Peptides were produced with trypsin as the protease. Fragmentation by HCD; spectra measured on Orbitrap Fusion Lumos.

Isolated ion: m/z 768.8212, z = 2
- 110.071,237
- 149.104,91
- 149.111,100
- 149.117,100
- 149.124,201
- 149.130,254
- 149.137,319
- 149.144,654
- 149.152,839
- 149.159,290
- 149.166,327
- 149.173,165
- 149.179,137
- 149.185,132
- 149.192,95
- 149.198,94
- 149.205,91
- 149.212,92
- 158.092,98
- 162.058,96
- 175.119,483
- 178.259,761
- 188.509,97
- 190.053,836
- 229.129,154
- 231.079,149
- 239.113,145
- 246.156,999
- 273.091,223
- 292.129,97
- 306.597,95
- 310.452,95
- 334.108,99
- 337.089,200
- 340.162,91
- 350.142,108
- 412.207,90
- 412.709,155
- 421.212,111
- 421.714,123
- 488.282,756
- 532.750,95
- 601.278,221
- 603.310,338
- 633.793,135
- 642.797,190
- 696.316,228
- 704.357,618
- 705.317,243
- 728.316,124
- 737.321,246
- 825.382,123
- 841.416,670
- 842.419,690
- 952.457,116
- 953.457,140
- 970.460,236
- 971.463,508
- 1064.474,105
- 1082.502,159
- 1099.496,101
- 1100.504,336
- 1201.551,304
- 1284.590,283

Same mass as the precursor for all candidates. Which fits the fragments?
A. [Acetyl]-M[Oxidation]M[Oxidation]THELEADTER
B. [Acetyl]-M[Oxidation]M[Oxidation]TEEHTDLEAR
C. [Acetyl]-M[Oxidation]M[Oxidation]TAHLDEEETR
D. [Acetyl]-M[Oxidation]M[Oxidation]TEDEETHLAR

Chosen: B ([Acetyl]-M[Oxidation]M[Oxidation]TEEHTDLEAR). Matched b and y ions per candidate: 4 for A, 11 for B, 4 for C and 6 for D.

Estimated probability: 0.99
Annotation: immonium H at 110.07, y1-NH3 at 158.09, a1 at 162.06, y1 at 175.12, b1 at 190.05, y2-NH3 at 229.13, y2 at 246.16, b2-CH4SO at 273.09, b2 at 337.09, y7-H2O 2+ at 412.21, y7 2+ at 421.21, y4 at 488.28, y5 at 603.31, y6 at 704.36, y7 at 841.42, y7 isotope at 842.42, y8-H2O at 952.46, y8 at 970.46, y9 at 1099.50